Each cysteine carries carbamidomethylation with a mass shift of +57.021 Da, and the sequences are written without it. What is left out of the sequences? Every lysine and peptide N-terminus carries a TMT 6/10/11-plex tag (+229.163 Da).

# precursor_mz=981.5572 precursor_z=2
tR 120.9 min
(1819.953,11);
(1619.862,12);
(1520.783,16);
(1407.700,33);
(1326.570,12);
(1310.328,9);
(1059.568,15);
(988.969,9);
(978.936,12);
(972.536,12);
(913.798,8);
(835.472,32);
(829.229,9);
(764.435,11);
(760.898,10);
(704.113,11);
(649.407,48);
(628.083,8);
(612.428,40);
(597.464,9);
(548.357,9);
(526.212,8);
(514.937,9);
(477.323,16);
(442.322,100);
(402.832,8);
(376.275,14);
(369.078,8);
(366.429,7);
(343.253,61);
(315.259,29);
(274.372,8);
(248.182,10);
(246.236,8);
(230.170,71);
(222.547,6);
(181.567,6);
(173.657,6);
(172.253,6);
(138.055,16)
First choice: IVIGYQSHADTATK (confidence 0.99)
PTMs: only the fixed ones | Molecular formula: C82[13C]8H146N20[15N]2O26 | Calculated mass: 1961.0988 Da | Explained intensity: 72% | Bonds covered: 12 of 13 | From protein: Eukaryotic translation initiation factor 4E (EIF4E, P06730) | Position in protein: 193-206 | Protein's organism: Homo sapiens | Precursor neutral mass: 1961.100 Da | Order not shown by the fragments: Y5-Q6
Marked peaks: 376.275 [y(1)], 477.323 [y(2)], 548.357 [y(3)], 649.407 [y(4)], 764.435 [y(5)], 835.472 [y(6)], 972.536 [y(7)], 1059.568 [y(8)], 1407.700 [y(11)], 1520.783 [y(12)], 760.898 [y(12)²⁺], 1619.862 [y(13)], 343.253 [b(1)], 442.322 [b(2)], 612.428 [b(4)], 315.259 [a(1)], 230.170 [intact tag]

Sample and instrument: The sample comes from Homo sapiens. Sample details: material: lung tissue; clinical group: never-smoker lung adenocarcinoma without EGFR or ALK alteration; extract: tryptic peptides, high-pH reversed-phase fraction, global proteome; fraction: 15. Enzyme used for proteolysis: trypsin. The fragmentation method was HCD, and the measurements were made on Q Exactive.